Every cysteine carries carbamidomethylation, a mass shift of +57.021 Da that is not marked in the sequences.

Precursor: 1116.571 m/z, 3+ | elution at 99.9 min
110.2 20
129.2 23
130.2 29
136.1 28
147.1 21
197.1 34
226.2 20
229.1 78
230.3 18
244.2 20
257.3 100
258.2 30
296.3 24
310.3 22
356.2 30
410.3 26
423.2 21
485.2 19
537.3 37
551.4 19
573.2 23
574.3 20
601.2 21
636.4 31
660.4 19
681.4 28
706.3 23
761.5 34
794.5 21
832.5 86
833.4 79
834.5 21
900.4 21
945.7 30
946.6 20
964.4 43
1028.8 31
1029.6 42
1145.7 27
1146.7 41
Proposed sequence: [+26.0157]-VMVTSHLGRPTEGEYNEEFSLLPVVNYLK
Assignment confidence: moderate
Observed mass: 3346.691 Da
Annotation: 257.3 (b2) | 832.5 (y7) | 229.1 (a2) | 964.4 (b17(2+)) | 537.3 (y4) | 1028.8 (b18(2+)) | 636.4 (y5) | 945.7 (y8) | 356.2 (b3) | 681.4 (b6) | 136.1 (Y immonium) | 1145.7 (y10) | 129.2 (y1-H2O or b2(2+)) | 423.2 (y3) | 794.5 (b7) | 147.1 (y1) | 110.2 (H immonium) | 946.6 (y8 iso1)

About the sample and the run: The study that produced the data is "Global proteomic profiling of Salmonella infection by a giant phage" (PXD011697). Sampled organism(s): Salmonella phage SPN3US. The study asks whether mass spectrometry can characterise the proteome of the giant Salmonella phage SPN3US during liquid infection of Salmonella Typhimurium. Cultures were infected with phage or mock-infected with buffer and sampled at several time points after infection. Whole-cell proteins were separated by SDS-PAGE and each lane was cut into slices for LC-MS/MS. Experimental condition: material: cells; medium: M9CA medium with glucose. Digest: trypsin. Instrument for these spectra: Orbitrap Fusion Lumos. Low-resolution MS/MS; allow 0.5 m/z on fragment masses.